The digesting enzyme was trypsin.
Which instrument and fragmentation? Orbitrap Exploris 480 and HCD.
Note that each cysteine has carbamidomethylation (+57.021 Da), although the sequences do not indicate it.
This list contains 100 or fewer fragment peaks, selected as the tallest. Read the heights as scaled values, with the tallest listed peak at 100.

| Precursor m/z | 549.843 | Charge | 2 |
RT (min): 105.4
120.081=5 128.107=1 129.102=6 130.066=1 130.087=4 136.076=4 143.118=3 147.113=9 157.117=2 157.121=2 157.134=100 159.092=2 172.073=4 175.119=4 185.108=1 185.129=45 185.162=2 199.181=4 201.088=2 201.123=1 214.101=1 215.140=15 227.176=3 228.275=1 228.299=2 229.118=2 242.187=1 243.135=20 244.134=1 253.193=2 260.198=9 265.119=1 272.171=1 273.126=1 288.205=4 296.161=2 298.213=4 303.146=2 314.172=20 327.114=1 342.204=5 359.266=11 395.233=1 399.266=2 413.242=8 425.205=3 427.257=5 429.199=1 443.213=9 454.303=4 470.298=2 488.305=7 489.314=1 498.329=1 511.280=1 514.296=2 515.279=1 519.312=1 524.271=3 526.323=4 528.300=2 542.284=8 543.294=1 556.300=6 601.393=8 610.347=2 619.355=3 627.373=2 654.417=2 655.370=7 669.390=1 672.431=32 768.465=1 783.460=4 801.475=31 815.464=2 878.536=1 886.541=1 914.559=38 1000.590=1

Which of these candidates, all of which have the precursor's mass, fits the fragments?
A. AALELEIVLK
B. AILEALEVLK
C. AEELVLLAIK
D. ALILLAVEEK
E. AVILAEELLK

Candidate B. Number of matched b and y ions: 4 for A, 11 for B, 7 for C, 5 for D and 2 for E.

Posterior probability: 99%
Marked peaks:
ion	m/z
y1-18	129.102
y1-17	130.087
y1	147.113
a2	157.134
b2	185.129
int IL-28	199.181
int EA	201.088
int EV-28	201.123
int LE-28	215.140
int IL	227.176
int EV	229.118
y2-18	242.187
int LE	243.135
y2	260.198
int LEA-18	296.161
b3	298.213
int LEA	314.172
int LEV	342.204
y3	359.266
int ALEV	413.242
b4	427.257
int EALE	443.213
y4-18	470.298
y4	488.305
y5	601.393
y6-18	654.417
y6	672.431
y7-18	783.460
y7	801.475
y8	914.559